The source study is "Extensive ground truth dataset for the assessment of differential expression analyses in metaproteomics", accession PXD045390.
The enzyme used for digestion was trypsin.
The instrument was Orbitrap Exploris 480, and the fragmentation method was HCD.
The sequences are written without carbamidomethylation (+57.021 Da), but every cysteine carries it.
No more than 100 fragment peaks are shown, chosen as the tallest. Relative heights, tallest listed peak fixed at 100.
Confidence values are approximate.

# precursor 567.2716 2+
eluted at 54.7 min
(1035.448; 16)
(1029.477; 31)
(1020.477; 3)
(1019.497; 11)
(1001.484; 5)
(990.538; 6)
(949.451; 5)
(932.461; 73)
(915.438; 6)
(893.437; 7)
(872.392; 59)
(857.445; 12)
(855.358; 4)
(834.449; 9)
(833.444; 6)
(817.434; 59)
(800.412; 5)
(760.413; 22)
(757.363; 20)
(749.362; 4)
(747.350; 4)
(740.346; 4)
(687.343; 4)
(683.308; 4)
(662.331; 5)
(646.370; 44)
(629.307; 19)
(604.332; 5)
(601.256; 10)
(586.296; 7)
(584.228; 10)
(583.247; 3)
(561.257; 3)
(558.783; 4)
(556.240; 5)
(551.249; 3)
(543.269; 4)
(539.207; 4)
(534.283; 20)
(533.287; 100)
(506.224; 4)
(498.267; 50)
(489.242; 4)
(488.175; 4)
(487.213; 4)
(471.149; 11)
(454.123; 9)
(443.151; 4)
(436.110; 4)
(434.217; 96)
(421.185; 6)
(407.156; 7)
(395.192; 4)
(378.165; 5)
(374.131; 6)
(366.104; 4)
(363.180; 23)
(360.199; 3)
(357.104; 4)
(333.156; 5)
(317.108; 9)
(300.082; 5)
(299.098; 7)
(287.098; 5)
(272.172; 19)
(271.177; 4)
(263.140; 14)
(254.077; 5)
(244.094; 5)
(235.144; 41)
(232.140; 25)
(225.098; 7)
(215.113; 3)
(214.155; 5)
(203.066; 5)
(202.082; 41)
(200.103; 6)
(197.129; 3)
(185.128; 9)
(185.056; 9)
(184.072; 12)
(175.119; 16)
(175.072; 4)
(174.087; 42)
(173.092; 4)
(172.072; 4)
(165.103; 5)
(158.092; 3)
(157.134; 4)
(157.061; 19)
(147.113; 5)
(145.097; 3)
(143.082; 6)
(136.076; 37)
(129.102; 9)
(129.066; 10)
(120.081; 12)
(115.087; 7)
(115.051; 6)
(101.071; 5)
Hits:
1. NSDGNLVAMGR: almost certain
PTMs: none; Elemental formula: C44H76N16O17S; Mass error: -0.8 ppm; Matched intensity: 51%; Bond coverage: 10 of 10; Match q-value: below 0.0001
Peak identities:
  158.092 y1-NH3
  172.072 internal-GN
  174.087 a2
  175.072 internal-SD-CO
  175.119 y1
  184.072 b2-H2O
  185.056 b2-NH3
  202.082 b2
  203.066 internal-SD
  215.113 y2-NH3
  232.140 y2
  287.098 internal-DGN
  299.098 b3-H2O
  300.082 b3-NH3
  317.108 b3
  357.104 b4-NH3
  363.180 y3
  374.131 b4
  434.217 y4
  471.149 b5-NH3
  488.175 b5
  533.287 y5
  583.247 b6-H2O
  584.228 b6-NH3
  601.256 b6
  646.370 y6
  760.413 y7
  800.412 y8-NH3
  817.434 y8
  915.438 y9-NH3
  932.461 y9
  1001.484 y10-H2O
  1019.497 y10